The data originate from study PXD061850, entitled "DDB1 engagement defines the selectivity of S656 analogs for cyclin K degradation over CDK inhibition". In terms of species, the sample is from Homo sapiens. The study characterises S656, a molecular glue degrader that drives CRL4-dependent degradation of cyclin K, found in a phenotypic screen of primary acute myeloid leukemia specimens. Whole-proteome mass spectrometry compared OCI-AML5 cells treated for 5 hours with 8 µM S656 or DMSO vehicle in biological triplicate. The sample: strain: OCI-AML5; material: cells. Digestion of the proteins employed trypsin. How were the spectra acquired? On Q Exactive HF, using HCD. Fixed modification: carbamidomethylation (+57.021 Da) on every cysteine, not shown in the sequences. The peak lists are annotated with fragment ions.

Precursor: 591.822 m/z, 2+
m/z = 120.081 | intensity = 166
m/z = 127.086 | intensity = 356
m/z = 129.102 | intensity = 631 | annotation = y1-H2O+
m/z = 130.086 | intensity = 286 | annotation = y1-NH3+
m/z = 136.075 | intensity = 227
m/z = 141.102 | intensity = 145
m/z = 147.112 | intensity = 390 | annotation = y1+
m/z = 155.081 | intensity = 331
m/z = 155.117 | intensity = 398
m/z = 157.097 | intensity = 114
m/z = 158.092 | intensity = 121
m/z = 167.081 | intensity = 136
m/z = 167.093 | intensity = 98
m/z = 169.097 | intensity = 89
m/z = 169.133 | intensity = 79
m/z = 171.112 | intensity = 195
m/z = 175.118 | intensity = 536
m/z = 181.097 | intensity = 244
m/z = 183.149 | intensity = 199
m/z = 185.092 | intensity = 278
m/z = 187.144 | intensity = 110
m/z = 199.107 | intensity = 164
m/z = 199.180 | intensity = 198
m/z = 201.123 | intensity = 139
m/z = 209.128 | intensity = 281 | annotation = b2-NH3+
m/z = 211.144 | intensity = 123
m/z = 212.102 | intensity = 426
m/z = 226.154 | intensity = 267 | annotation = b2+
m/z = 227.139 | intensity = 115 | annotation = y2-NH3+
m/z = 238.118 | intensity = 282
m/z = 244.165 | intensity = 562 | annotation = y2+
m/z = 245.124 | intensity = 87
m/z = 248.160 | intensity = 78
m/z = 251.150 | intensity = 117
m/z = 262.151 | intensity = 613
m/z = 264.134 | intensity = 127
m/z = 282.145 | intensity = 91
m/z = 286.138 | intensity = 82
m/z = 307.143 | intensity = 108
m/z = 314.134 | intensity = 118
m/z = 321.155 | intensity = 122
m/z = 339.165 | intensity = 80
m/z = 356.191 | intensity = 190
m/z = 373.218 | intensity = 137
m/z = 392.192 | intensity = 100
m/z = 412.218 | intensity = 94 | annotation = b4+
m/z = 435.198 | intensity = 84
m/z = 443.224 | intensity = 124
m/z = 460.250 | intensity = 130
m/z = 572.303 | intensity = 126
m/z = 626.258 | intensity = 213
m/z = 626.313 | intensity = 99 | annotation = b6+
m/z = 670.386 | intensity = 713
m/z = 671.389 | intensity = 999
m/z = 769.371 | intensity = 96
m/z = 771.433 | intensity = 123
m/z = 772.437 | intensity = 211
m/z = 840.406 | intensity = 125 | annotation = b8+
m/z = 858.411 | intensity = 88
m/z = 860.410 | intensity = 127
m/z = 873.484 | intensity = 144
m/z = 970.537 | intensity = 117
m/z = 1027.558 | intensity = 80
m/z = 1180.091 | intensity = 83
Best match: (+26.02)-AKGEVDVDVPK
Reliability: strong
Modifications: an acetaldehyde adduct on the N-terminus
Calculated mass: 1181.6292 Da
Backbone bonds with an ion: 6 of 10
Source protein: Neuroblast differentiation-associated protein AHNAK (AHNAK, Q09666)